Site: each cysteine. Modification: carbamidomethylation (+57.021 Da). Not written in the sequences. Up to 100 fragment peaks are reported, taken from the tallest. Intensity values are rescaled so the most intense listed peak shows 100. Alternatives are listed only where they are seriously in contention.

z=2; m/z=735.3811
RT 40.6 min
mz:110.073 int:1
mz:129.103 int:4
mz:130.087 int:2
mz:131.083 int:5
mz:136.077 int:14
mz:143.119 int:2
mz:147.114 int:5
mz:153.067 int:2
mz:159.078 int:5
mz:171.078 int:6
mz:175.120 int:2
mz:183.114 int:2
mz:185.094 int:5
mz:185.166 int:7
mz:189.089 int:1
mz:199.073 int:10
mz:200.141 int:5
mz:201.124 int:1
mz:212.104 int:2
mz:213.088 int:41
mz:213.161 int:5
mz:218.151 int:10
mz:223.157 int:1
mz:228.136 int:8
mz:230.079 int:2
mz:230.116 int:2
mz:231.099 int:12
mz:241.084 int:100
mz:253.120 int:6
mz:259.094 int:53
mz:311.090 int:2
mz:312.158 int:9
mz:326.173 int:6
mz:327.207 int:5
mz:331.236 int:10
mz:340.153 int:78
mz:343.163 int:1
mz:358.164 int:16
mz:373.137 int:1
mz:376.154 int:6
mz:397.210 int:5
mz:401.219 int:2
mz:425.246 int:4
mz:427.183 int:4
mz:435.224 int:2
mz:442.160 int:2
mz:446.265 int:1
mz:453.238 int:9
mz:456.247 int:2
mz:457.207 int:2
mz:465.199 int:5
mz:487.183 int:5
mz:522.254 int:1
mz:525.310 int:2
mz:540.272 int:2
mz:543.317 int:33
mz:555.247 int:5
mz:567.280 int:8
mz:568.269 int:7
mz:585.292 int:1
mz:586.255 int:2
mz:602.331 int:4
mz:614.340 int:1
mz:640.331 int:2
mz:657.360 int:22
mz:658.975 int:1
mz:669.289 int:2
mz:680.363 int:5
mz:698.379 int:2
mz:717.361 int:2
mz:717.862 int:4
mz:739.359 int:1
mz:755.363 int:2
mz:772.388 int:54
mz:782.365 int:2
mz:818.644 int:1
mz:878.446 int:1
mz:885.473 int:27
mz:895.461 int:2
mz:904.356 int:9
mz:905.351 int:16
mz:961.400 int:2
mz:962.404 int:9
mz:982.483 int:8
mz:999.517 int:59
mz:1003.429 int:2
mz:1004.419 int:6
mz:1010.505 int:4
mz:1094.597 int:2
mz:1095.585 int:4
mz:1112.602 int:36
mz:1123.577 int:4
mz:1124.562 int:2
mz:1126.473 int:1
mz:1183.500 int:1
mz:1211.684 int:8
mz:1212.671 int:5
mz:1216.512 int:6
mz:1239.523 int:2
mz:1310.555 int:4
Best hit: [Acetyl]-SEVLNIDNPDLAK
P(correct): 0.99
Error: +4.6 ppm
Explained intensity: 76%
Bond coverage: 11 of 12
Species: Homo sapiens
Order taken from the database: S1-E2
Interpreted peaks: 147.114 -> y1; 218.151 -> y2; 331.236 -> y3; 446.265 -> y4; 543.317 -> y5; 657.360 -> y6; 772.388 -> y7; 885.473 -> y8; 999.517 -> y9; 1112.602 -> y10; 259.094 -> b2; 358.164 -> b3; 585.292 -> b5; 698.379 -> b6; 129.103 -> y1-H2O; 130.087 -> y1-NH3; 200.141 -> y2-H2O; 201.124 -> y2-NH3; 525.310 -> y5-H2O; 640.331 -> y6-NH3; 755.363 -> y7-NH3; 982.483 -> y9-NH3; 1094.597 -> y10-H2O; 1095.585 -> y10-NH3; 241.084 -> b2-H2O; 340.153 -> b3-H2O; 453.238 -> b4-H2O; 567.280 -> b5-H2O; 568.269 -> b5-NH3; 680.363 -> b6-H2O; 231.099 -> a2; 185.094 -> internal PD-CO; 185.166 -> internal VL-CO; 212.104 -> internal NP; 213.088 -> internal PD; 213.161 -> internal VL; 228.136 -> internal LN; 230.079 -> internal DN; 326.173 -> internal PDL; 327.207 -> internal VLN; 343.163 -> internal NID; 397.210 -> internal PDLA; 442.160 -> internal DNPD; 456.247 -> internal EVLN; 457.207 -> internal NIDN

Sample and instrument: Taxon: Homo sapiens. The proteins had been digested by trypsin. Fragmentation used: HCD.